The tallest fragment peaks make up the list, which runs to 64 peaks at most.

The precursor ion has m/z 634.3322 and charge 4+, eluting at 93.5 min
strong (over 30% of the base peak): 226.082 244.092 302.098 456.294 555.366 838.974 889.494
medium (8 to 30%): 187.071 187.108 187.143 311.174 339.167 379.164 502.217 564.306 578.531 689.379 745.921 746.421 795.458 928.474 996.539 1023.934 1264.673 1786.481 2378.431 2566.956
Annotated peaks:
* 456.294 = y4
* 555.366 = y5
* 928.474 = y8
* 564.306 = y10++
* 1264.673 = y11
* 689.379 = y12++
* 745.921 = y13++
* 795.458 = y14++
* 838.974 = y15++
* 889.494 = y16++
* 996.539 = y18++
* 244.092 = b2
* 226.082 = b2-H2O
* 339.167 = b3-H2O
* 187.071 = internal GE
* 187.108 = internal SV
* 302.098 = internal GED
* 502.217 = internal KEED
* 746.421 = y13++ isotope
Peptide: ENLGEDVTSVLIHAKEEDVPAIR, probability 99%
Mods: none; Molecular formula: C109H180N30O39; Calculated monoisotopic mass: 2533.3024 Da; Protein: 5-amino-6-(5-phospho-D-ribitylamino)uracil phosphatase YitU (yitU, P70947); Measured neutral mass: 2533.300 Da

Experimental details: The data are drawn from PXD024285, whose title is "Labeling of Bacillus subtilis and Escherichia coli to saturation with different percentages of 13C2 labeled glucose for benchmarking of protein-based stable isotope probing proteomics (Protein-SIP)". Species in the dataset: Escherichia coli and Bacillus subtilis subsp. subtilis 6051-HGW. Recorded for this sample: strain: ATCC 6051; material: cells; medium: Bacillus minimal medium with glucose; treatment: glucose-2-13C labeling; dose: 0% 13C2 glucose (natural abundance). The protease used was trypsin. Fragmentation by HCD; spectra measured on Q Exactive Plus.